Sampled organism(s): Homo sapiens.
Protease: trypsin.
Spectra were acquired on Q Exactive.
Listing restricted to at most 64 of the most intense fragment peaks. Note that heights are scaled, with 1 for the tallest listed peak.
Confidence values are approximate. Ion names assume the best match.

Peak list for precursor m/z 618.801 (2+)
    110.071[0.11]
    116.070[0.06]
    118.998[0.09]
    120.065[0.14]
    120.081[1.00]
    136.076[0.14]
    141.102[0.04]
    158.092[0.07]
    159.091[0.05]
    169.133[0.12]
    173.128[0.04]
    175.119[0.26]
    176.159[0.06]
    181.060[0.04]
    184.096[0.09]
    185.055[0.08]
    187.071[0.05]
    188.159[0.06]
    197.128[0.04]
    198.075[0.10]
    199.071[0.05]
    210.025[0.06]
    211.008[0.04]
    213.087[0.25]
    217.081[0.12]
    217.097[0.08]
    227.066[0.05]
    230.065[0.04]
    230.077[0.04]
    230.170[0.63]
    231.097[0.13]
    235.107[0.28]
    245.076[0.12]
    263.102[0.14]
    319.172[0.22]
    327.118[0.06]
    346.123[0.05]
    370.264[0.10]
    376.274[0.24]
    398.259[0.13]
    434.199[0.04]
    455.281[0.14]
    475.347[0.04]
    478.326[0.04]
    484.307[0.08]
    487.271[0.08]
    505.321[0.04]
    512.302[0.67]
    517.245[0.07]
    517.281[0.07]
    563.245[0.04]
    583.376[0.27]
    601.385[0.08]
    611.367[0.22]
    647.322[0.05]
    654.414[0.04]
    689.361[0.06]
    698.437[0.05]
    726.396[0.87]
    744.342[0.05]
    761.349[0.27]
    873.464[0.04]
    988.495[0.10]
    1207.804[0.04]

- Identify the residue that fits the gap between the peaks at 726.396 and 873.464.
  The peaks are 147.068 apart, matching phenylalanine (F) with residue mass 147.068.

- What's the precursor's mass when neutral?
  1235.587 Da, calculated as (m/z − 1.00728) × 2.

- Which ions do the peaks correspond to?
  120.081	immonium F
726.396	b6
512.302	b4
230.170	whole tag
235.107	int(DF-CO)
583.376	a5
611.367	b5
120.065	y1
455.281	b3
263.102	int(DF)
231.097	y2-H2O
398.259	b2
217.081	int(DE-CO)
245.076	int(DE)
370.264	a2
988.495	b8
484.307	a4
227.066	int(DE-H2O)
346.123	y3-H2O
873.464	b7

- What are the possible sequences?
  (+229.16)-PAGGVDFDET (0.99)